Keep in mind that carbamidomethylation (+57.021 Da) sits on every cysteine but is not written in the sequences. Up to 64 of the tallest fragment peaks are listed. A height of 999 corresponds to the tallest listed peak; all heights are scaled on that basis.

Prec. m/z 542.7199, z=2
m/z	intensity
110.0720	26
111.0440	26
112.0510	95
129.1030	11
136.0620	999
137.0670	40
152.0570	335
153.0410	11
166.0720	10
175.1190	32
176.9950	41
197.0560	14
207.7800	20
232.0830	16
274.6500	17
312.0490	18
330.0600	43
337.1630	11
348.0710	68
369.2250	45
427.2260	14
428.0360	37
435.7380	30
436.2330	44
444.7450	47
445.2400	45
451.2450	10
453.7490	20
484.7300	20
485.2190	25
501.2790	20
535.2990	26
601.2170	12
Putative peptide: QRS(+79.97)PS(+79.97)PPR (prob. 90%)
Precursor mass error: -1.0 ppm; Matched intensity: 5%; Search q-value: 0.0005; Protein match: DUF8035 domain-containing protein (NCU00627, Q7SI25); Observed mass: 1083.425 Da; Order not shown by the fragments: Q1-S5
Marked peaks: 175.12 (y1), 369.23 (y3), 535.30 (y5-H3PO4), 451.25 (b4-H3PO4)

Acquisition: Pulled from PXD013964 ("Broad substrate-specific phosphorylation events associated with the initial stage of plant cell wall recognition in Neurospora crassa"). Organism of origin: Neurospora crassa. The digestion used trypsin. Analysis was carried out on Q Exactive.